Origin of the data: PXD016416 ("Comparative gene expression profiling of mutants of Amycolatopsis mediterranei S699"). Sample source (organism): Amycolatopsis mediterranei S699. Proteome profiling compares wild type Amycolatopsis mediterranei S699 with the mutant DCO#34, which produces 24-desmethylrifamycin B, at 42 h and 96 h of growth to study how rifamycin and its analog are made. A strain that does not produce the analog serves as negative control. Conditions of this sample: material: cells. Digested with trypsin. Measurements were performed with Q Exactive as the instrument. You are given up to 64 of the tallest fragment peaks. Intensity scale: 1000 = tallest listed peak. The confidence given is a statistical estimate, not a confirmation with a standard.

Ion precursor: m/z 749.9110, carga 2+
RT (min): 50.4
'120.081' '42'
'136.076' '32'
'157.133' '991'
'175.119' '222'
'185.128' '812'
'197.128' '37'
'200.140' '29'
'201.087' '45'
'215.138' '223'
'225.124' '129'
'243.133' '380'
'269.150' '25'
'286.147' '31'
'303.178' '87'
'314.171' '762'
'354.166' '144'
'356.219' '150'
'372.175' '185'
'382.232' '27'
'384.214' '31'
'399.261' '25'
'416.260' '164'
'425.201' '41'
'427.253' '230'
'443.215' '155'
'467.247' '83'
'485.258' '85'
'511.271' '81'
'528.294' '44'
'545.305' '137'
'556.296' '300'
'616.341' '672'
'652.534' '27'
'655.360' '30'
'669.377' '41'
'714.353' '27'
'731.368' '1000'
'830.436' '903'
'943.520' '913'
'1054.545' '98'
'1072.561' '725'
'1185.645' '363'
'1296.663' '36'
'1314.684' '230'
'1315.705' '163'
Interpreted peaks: 157.133 [a2] | 175.119 [y1] | 185.128 [b2] | 201.087 [internal-AE] | 215.138 [internal-IE-CO] | 225.124 [internal-IE-H2O] | 243.133 [internal-IE] | 286.147 [y2-NH3] | 303.178 [y2] | 314.171 [b3] | 354.166 [internal-ELE-H2O] | 356.219 [internal-IEL] | 372.175 [internal-ELE] | 399.261 [a4] | 416.260 [y3] | 427.253 [b4] | 485.258 [internal-IELE] | 545.305 [y4] | 556.296 [b5] | 616.341 [y5] | 669.377 [b6] | 731.368 [y6] | 830.436 [y7] | 943.520 [y8] | 1054.545 [y9-H2O] | 1072.561 [y9] | 1185.645 [y10] | 1314.684 [y11]
Putative IDs:
1. AIELELVDAELQR (confident, 99%)
Chemical formula: C65H111N17O23
Calculated monoisotopic mass: 1497.8039 Da
Cleavages seen: 11 of 12
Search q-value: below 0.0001